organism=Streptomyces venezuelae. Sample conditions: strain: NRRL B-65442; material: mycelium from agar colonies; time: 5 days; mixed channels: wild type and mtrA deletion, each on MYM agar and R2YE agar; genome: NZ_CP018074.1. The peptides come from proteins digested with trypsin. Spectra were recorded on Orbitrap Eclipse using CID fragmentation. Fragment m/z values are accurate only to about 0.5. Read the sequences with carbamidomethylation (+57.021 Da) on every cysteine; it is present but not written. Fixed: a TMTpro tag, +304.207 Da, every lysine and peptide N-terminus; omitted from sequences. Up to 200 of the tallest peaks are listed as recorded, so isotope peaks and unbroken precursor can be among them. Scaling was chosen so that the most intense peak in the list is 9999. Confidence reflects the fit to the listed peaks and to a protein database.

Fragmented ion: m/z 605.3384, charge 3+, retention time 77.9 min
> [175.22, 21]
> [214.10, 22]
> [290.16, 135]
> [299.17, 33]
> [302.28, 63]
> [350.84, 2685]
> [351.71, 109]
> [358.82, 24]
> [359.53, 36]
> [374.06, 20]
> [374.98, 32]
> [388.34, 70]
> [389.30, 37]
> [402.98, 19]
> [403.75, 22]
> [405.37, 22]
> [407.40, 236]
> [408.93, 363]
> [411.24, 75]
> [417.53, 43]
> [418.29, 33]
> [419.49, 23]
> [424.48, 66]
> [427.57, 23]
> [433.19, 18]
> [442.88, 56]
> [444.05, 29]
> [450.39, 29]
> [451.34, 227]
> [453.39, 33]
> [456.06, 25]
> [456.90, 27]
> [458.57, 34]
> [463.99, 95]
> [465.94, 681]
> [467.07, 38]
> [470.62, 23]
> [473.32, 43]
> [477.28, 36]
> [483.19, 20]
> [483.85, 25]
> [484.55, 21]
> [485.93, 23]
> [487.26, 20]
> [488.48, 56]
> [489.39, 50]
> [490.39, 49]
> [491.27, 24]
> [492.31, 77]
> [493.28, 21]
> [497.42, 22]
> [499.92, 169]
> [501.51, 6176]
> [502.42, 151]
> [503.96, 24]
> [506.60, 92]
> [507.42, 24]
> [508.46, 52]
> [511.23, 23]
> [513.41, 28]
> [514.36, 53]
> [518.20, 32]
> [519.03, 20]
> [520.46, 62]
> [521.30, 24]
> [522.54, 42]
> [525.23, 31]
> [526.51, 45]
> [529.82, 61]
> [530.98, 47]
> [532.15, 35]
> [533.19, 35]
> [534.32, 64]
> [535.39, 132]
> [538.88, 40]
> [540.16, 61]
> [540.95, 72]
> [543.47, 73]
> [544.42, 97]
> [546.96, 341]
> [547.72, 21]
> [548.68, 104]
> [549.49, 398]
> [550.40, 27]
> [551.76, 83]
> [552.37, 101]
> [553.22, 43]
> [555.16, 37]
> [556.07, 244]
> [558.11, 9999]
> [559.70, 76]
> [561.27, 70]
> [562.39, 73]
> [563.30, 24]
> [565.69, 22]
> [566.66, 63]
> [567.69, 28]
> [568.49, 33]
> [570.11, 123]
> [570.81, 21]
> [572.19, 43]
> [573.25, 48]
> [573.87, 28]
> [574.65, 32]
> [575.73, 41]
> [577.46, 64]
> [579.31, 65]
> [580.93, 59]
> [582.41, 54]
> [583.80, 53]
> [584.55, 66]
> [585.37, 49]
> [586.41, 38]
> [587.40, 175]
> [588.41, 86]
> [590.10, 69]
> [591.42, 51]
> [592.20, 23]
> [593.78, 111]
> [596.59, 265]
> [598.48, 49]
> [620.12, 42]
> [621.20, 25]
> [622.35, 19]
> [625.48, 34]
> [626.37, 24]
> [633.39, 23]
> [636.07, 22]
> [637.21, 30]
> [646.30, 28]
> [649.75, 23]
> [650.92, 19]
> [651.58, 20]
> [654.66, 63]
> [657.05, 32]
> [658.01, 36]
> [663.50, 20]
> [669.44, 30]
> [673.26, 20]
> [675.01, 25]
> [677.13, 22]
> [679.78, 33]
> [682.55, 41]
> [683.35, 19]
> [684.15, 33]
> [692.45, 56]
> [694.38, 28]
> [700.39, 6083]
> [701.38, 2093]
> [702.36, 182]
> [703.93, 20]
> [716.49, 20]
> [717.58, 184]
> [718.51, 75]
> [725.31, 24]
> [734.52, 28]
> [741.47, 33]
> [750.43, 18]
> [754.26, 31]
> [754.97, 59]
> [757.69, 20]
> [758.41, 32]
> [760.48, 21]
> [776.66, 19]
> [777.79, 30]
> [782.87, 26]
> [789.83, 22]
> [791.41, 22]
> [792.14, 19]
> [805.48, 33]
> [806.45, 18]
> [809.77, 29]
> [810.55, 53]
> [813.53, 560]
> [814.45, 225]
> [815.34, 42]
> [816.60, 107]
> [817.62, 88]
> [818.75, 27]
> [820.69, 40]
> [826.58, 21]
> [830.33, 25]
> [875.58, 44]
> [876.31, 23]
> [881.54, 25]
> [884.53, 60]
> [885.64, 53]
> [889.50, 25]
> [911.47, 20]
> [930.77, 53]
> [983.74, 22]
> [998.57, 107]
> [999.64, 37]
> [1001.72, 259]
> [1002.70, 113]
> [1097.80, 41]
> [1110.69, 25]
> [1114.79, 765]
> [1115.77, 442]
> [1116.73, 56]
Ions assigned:
350.84  y6++
407.40  y7++
408.93  b5++
465.94  b6++
501.51  b7++
558.11  b8++
700.39  y6
701.38  y6 13C
813.53  y7
814.45  y7 13C
1001.72  b7
1002.70  b7 13C
1114.79  b8
1115.77  b8 13C
First choice: LALDVNALPPTDDR
Confidence in the match: very likely, 90%
Mods: only the fixed ones
Error: +1.5 ppm
Share of listed intensity explained: 76%
Bond coverage: 4 of 13
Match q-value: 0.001
Organism: Streptomyces venezuelae
Measured neutral mass: 1812.993 Da
Order not fixed by the main ion series: L1-V5, P9-R14